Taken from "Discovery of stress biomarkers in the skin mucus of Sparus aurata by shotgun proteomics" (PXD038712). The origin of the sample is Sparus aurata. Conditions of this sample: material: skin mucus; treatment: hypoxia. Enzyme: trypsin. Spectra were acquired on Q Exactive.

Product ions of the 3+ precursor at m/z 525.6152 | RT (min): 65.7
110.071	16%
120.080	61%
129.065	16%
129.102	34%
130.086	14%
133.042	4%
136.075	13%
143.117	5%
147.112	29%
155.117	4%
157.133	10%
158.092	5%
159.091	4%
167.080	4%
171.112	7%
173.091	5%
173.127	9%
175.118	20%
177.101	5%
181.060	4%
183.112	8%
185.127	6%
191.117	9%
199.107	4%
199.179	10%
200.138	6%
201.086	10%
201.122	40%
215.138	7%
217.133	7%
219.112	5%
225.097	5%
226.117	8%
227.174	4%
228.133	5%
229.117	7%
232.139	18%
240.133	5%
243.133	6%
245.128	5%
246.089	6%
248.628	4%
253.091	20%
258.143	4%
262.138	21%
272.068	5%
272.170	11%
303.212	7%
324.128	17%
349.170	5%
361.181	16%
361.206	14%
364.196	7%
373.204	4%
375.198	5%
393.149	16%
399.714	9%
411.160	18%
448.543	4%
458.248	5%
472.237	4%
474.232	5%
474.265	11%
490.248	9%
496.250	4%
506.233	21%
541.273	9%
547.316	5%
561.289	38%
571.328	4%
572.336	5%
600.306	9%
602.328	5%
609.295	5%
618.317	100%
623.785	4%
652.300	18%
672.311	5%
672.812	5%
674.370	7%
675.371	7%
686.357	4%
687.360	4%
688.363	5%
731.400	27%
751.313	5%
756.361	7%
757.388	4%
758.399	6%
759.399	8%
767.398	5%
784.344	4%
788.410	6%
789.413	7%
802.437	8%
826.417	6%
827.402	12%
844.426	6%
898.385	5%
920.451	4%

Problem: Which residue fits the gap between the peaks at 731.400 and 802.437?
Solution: The peaks are 71.037 apart, matching alanine (A) with residue mass 71.037.

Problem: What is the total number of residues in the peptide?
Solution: Residue count: 15.

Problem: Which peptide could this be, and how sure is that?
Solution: QNKPTGFALGSIEGR (almost certain, 99%)

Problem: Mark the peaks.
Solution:
120.080 → imm. F
158.092 → y1-NH3
175.118 → y1
177.101 → b3-H2O++
225.097 → b2-H2O
226.117 → b4-NH3++
232.139 → y2
240.133 → LGS-H2O internal
258.143 → LGS internal
361.181 → y3
474.232 → PTGFA internal
474.265 → y4
600.306 → y6-H2O
609.295 → b6-NH3
618.317 → y6
731.400 → y7
756.361 → b7-NH3
802.437 → y8
826.417 → b8-H2O
827.402 → b8-NH3
844.426 → b8

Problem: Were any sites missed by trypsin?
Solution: Missed cleavages: none.

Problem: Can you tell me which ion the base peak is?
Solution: The ion y6 accounts for m/z 618.317: the last 6 residues (GSIEGR), charge 1+.

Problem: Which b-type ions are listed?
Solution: b8.